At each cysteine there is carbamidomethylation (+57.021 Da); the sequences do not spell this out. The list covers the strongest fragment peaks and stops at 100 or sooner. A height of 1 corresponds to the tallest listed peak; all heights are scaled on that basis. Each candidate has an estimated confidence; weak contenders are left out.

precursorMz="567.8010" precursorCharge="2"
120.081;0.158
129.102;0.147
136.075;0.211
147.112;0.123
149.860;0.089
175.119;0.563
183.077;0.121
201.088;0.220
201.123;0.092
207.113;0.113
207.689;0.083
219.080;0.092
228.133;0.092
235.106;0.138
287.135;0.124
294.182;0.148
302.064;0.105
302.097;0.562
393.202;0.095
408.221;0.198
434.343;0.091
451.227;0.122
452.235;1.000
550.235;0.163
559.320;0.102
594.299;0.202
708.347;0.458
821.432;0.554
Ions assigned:
imm. F: 120.081
y1-H2O: 129.102
y1: 147.112
b2-H2O: 183.077
b2: 201.088
y2: 294.182
y3: 408.221
y4: 594.299
y5: 708.347
y6: 821.432
Possible peptides:
1) EAILNWNFK (confidence 0.99)
Molecular formula: C54H79N13O14
Theoretical neutral mass: 1133.5869 Da
Error: +0.4 ppm
Matched intensity: 38%
Bonds covered: 7 of 8
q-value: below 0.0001
Source protein: Histidinol-phosphate aminotransferase (hisC, A0A3Q8CCP2)
Organism: Liquorilactobacillus hordei
Measured neutral mass: 1133.587 Da
Order not fixed by the main ion series: E1-A2

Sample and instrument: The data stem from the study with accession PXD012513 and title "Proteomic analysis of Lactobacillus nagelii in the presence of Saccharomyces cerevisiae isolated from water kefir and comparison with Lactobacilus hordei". The sample: organism: Liquorilactobacillus hordei; strain: TMW 1.1822; material: whole culture cells; treatment: none (single culture); time: 10 hour; medium: water kefir medium. Protein digestion was performed with trypsin. Instrument and fragmentation method: Q Exactive HF, HCD.